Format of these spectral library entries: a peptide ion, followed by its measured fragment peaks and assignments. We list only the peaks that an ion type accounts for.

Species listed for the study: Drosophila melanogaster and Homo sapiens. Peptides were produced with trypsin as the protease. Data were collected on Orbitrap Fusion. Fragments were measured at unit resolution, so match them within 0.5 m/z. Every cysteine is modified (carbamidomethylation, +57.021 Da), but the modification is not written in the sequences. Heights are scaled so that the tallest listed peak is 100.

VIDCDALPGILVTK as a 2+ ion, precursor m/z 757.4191
147.1	6	y1
185.2	68	a2
213.2	23	b2
248.2	15	y2
300.1	7	a3
328.2	12	b3
347.2	21	y3
460.3	20	y4
461.2	5	y4 isotope
575.2	16	a5
603.2	4	b5
630.4	5	y6
674.2	12	b6
675.2	5	b6 isotope
709.4	5	y7-H2O
727.4	100	y7
728.3	53	y7 isotope
787.3	3	b7
840.5	18	y8
841.4	12	y8 isotope
911.5	15	y9
912.5	8	y9 isotope
1026.5	13	y10
1186.6	7	y11
1187.5	6	y11 isotope
1301.5	8	y12
Reliability: high

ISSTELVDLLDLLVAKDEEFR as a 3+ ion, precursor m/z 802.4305
120.1	37	imm(F)
173.1	43	a2
175.1	25	y1
201.1	49	b2
270.1	31	b3-H2O
518.2	20	b5
610.5	37	y10(2+)
668.0	25	y11(2+)
724.3	47	y12(2+)
781.1	33	y13(2+)
823.2	35	y6
838.5	66	y14(2+)
888.3	100	y15(2+)
894.3	40	y7
895.2	24	y7 isotope
944.3	61	y16(2+)
993.4	40	y8
994.3	24	y8 isotope
1009.4	35	y17(2+)
1059.6	21	y18(2+)
1103.4	48	y19(2+)
1106.4	29	y9
1146.7	38	y20(2+)
Reliability: high

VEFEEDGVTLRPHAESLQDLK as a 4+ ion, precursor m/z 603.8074
120.1	82	imm(F)
129.1	45	y1-H2O
147.1	33	y1
201.1	100	a2
229.1	63	b2
260.1	51	y2
503.3	17	y4
560.4	24	b10(2+) or y10-H2O(2+)
569.4	16	y10(2+)
754.4	72	y13(2+)
832.4	68	y7
833.4	18	y7 isotope
889.9	78	y16(2+)
954.4	84	y17(2+)
1019.0	36	y18(2+)
Reliability: high

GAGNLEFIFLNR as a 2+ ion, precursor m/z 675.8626
120.0	24	imm(F)
129.1	43	b2
175.1	19	y1
272.1	26	a4 or y2-NH3
289.1	22	y2
300.1	30	b4
385.1	30	a5 or y3-NH3
396.2	25	b5-NH3
402.2	25	y3
413.1	19	b5
525.2	13	b6-NH3
549.3	74	y4
550.3	27	y4 isotope
662.3	59	y5
663.3	25	y5 isotope
809.4	99	y6
938.4	100	y7
939.4	67	y7 isotope
1051.5	33	y8
1052.5	24	y8 isotope
Reliability: high

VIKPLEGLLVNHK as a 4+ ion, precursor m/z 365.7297
110.2	10	imm(H)
129.1	100	y1-H2O
147.1	40	y1
185.1	42	a2
284.1	11	y2
398.1	10	y3
497.1	11	y4
610.3	11	y5
Reliability: fairly high

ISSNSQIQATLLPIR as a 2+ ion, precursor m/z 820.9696
173.1	11	a2
175.2	28	y1
201.1	23	b2
270.0	11	b3-H2O
368.2	9	y3-NH3
385.2	100	y3
386.2	11	y3 isotope
498.3	27	y4
499.2	10	y4 isotope
599.2	11	b6-H2O
611.3	13	y5
617.2	14	b6
712.2	30	y6 or b7-H2O
783.4	41	y7
784.4	11	y7 isotope
811.9	12	parent-H2O(2+)
911.5	72	y8
1024.5	41	y9
1025.5	22	y9 isotope
1152.7	17	y10
1153.5	11	y10 isotope
1239.6	12	y11
Reliability: high